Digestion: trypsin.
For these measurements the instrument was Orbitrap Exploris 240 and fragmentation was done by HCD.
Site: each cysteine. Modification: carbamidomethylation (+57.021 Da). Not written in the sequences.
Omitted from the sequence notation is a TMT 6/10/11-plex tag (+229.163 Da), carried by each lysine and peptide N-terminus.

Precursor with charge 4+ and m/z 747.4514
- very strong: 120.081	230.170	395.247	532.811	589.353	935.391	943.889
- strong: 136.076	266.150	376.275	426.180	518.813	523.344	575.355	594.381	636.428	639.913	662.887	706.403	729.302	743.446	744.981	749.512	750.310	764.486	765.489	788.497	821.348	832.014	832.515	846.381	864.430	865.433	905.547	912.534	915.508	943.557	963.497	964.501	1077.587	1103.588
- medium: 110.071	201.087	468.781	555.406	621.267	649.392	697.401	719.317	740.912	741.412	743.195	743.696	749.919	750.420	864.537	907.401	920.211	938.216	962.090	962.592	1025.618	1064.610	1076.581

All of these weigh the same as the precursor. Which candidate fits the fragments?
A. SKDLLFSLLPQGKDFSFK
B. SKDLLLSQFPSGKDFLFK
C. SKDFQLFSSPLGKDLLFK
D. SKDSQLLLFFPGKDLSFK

Option C, SKDFQLFSSPLGKDLLFK. b and y ions with a match: 3 for A, 4 for B, 19 for C and 3 for D.

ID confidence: very strong, 99%
Interpreted peaks:
- imm. F, 120.08
- b5^2, 532.81
- b3^2, 395.25
- intact tag, 230.17
- b6^2, 589.35
- y2, 523.34
- y1, 376.28
- y9^2, 744.98
- y11^2 isotope, 832.52
- y12^2, 905.55
- y4, 749.51
- b7^2, 662.89
- y11^2, 832.01
- y3, 636.43
- precursor-NH3^4 isotope, 743.45
- b8^2, 706.40
- y7^2, 639.91
- y10^2, 788.50
- y13^2 isotope, 962.59
- b4^2, 468.78
- b9-NH3^2, 741.41
- precursor-NH3^4 2nd isotope, 743.70
- b5, 1064.61
- b9-H2O^2, 740.91
- precursor-NH3^4, 743.20
- b9^2 isotope, 750.42
- y5, 864.54
- b9^2, 749.92
- b8-H2O^2, 697.40
- y13^2, 962.09
Another precursor seems to contribute: EYGGLDVLVNNAGIAFK/3 at m/z 746.76, with y3 594.38, y5 764.49, b6 864.43, b7 963.50, b8 1076.58